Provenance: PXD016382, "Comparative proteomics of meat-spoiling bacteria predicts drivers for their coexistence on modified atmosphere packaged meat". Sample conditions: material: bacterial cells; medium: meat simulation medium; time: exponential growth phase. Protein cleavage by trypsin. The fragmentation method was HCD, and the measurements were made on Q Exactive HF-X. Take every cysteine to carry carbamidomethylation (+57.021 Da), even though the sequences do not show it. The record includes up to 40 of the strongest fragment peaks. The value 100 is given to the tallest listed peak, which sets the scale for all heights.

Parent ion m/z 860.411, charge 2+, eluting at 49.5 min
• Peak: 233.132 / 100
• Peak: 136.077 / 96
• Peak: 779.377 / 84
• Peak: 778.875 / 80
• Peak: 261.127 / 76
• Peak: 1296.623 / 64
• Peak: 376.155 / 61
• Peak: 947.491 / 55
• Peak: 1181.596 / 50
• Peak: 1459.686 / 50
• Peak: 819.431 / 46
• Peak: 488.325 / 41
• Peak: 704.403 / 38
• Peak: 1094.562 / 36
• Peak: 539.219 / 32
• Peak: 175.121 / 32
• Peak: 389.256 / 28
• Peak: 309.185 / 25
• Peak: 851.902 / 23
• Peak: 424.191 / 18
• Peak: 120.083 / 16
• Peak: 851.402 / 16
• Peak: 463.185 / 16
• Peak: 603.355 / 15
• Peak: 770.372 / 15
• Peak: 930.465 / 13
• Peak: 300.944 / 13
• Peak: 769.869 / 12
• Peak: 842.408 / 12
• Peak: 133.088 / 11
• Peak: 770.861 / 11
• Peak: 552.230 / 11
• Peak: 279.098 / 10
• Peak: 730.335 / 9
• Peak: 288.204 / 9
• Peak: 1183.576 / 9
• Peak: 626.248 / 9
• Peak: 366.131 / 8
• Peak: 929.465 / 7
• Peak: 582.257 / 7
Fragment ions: y_1+ +R at 175.12 | y_2+ +L at 288.20 | y_3+ +T at 389.26 | y_4+ +V at 488.33 | y_5+ +D at 603.36 | y_6+ +T at 704.40 | y_7+ +D at 819.43 | y_8+ +Q at 947.49 | y_9+ +F at 1094.56 | y_10+ +S at 1181.60 | y_11+ +D at 1296.62 | y_12+ +Y at 1459.69 | y_13++ +P at 778.88 | b_2+ +YP at 261.13 | b_3+ +Y at 424.19 | b_4+ +D at 539.22 | b_5+ +S at 626.25 | y_8-NH3+ at 930.47 | y_13-H2O++ at 769.87 | a_2+ at 233.13 | parent-H2O++ at 851.40 | parent-NH3++ at 851.90 | int. YDS at 366.13 | int. PYD at 376.16 | int. PYDS at 463.19 | imm(F) at 120.08 | imm(Y) at 136.08 | y_13-H2O++ iso1 at 770.37 | y_13++ iso1 at 779.38
Proposed peptides:
1. YPYDSFQDTDVTLR 99%
Theoretical neutral mass: 1718.7788 Da
Share of listed intensity explained: 90%
Backbone bonds with an ion: 13 of 13
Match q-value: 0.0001
Source protein: SPFH domain-containing protein (RAK27_01820, A0AAW9K509)
Position in protein: 164-177
Order not shown by the fragments: none